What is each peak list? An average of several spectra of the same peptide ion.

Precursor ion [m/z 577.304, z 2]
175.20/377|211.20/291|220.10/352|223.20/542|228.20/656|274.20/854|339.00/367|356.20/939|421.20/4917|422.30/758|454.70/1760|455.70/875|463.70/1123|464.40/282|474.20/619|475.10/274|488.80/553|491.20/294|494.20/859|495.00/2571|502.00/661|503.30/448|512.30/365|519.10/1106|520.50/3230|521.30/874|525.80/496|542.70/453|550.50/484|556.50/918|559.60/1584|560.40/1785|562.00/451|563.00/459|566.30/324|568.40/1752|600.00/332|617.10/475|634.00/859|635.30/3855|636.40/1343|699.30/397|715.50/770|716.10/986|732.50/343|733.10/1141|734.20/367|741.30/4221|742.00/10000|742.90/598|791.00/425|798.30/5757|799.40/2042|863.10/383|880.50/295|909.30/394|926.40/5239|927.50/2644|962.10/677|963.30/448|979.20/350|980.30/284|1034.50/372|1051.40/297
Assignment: LNQYDVFVR, probability 99%
Modifications: none; Chemical formula: C53H80N14O15; Calculated mass: 1152.5928 Da; Bonds covered: 7 of 8; Protein: Nickel-binding periplasmic protein (nikA, P33590); Residues: 194-202; Stretches of unproven order: L1-N2
Labelled peaks:
175.20/377 (y1)|211.20/291 (b2-NH3)|220.10/352 (?)|223.20/542 (?)|228.20/656 (b2)|274.20/854 (y2)|339.00/367 (b3-NH3)|356.20/939 (b3)|421.20/4917 (y3)|422.30/758 (y3 13C)|454.70/1760 (y7-H2O++)|455.70/875 (?)|463.70/1123 (y7++)|464.40/282 (?)|474.20/619 (?)|475.10/274 (?)|488.80/553 (?)|491.20/294 (a4)|494.20/859 (?)|495.00/2571 (?)|502.00/661 (?)|503.30/448 (y4-NH3)|512.30/365 (?)|519.10/1106 (b4)|520.50/3230 (y4)|521.30/874 (?)|525.80/496 (?)|542.70/453 (?)|550.50/484 (?)|556.50/918 (?)|559.60/1584 (?)|560.40/1785 (?)|562.00/451 (?)|563.00/459 (?)|566.30/324 (?)|568.40/1752 (precursor-H2O++)|600.00/332 (?)|617.10/475 (?)|634.00/859 (b5)|635.30/3855 (y5)|636.40/1343 (y5 13C)|699.30/397 (?)|715.50/770 (?)|716.10/986 (?)|732.50/343 (?)|733.10/1141 (b6)|734.20/367 (b6 13C)|741.30/4221 (?)|742.00/10000 (?)|742.90/598 (?)|791.00/425 (?)|798.30/5757 (y6)|799.40/2042 (y6 13C)|863.10/383 (?)|880.50/295 (b7)|909.30/394 (y7-NH3)|926.40/5239 (y7)|927.50/2644 (y7 13C)|962.10/677 (?)|963.30/448 (?)|979.20/350 (?)|980.30/284 (?)|1034.50/372 (?)|1051.40/297 (?)

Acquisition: The sample is from Escherichia coli. Fragmentation mode: CID. The fragment scans are low resolution (about ±0.5 m/z).